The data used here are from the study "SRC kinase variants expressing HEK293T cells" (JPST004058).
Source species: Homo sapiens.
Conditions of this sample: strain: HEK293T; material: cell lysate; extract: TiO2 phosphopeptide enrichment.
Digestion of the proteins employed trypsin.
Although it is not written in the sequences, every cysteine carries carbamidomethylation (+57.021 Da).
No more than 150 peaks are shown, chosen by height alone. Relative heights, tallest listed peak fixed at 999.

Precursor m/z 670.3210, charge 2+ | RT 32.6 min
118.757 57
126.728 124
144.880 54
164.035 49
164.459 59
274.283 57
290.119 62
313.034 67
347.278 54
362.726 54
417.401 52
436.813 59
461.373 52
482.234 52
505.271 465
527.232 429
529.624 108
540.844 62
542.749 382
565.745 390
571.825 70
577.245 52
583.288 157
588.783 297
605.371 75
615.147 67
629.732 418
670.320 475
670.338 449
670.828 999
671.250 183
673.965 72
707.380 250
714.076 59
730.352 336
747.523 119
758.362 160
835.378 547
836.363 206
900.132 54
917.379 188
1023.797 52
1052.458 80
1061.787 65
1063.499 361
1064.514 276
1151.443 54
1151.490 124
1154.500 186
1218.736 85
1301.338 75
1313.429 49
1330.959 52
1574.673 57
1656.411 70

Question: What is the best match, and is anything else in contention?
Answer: YLDLHDCYLK, almost certain

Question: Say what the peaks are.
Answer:
- 505.271: b4
- 583.288: y4
- 588.783: y9++
- 670.320: precursor++
- 835.378: y6
- 917.379: b7
- 1063.499: y8

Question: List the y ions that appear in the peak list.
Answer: y4, y6, y8 and y9.

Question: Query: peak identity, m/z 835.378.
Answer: At m/z 835.378: y6, corresponding to the last 6 residues (HDCYLK), charge 1+.